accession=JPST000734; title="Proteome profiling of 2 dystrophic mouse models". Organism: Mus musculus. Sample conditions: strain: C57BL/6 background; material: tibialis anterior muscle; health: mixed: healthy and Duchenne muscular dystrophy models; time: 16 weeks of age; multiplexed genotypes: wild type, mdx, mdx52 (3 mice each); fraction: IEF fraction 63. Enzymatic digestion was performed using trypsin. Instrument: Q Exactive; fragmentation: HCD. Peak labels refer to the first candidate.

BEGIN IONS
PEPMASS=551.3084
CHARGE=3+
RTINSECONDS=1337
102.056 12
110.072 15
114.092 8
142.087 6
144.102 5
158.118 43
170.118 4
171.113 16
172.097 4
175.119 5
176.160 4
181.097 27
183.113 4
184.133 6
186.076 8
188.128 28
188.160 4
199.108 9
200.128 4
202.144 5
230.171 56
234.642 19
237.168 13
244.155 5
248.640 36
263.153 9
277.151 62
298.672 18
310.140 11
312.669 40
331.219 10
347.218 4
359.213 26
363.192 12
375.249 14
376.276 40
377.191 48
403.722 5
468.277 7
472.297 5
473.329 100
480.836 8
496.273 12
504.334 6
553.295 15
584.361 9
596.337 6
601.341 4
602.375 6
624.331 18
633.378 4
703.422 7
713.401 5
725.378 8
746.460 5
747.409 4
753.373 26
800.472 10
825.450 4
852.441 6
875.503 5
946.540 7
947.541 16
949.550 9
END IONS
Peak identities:
376.276 y1 +K[TMT6plex]
473.329 y2 +P
237.168 y2²⁺
602.375 y3 +E
703.422 y4 +T
800.472 y5 +P
359.213 b1 +[TMT6plex]-E
496.273 b2 +H
248.640 b2²⁺
553.295 b3 +G
277.151 b3²⁺
624.331 b4 +A
312.669 b4²⁺
753.373 b5 +E
377.191 b5²⁺
852.441 b6 +V
584.361 y3-H2O
331.219 a1
468.277 a2
596.337 a4
725.378 a5
171.113 int PT-CO
181.097 int PT-H2O
199.108 int PT
102.056 E immonium
110.072 H immonium
230.171 whole tag
Candidate: [TMT6plex]-EHGAEVPTEPK[TMT6plex] - 0.99
Monoisotopic mass: 1650.8983 Da
Mass error: +3.1 ppm
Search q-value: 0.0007
Organism: Mus musculus
Neutral mass: 1650.903 Da